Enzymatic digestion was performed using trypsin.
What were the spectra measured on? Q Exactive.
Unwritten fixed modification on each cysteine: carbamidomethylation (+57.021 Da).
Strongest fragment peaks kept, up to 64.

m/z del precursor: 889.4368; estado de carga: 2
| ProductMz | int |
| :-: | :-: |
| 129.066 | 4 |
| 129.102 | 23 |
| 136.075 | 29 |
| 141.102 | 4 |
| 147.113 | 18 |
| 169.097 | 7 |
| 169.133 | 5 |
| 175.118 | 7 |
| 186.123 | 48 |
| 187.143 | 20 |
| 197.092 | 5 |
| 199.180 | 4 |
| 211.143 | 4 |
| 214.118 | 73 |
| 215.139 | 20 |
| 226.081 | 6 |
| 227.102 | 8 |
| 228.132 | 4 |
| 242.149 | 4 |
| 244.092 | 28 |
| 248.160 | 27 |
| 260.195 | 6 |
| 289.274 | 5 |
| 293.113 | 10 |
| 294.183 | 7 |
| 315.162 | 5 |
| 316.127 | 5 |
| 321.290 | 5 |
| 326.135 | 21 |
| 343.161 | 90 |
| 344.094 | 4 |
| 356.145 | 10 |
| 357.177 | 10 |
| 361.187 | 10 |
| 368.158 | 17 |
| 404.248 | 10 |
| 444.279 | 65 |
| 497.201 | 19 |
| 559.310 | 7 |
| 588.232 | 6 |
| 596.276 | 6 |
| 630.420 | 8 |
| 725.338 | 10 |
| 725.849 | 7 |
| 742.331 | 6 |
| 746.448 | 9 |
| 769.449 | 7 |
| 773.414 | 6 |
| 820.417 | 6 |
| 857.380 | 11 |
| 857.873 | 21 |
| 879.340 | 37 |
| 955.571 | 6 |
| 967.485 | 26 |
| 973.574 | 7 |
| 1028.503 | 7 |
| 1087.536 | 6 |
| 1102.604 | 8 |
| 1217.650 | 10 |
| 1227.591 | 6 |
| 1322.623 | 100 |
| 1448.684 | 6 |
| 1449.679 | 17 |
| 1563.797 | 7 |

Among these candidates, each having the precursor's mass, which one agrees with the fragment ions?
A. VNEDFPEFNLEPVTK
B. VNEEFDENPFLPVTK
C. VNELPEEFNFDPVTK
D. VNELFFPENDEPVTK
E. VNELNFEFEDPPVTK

Option C. The matched b and y ions number 5 for A, 5 for B, 9 for C, 7 for D and 6 for E.

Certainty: firm
Fragment annotation:
129.102	y1-H2O
147.113	y1
186.123	a2
197.092	b2-NH3
211.143	internal-LP
214.118	b2
226.081	internal-NE-H2O
227.102	internal-PE
244.092	internal-NE
248.160	y2
315.162	a3
326.135	b3-NH3
343.161	b3
356.145	internal-PEE
357.177	internal-NEL
444.279	y4
559.310	y5
820.417	y7
967.485	y8
1322.623	y11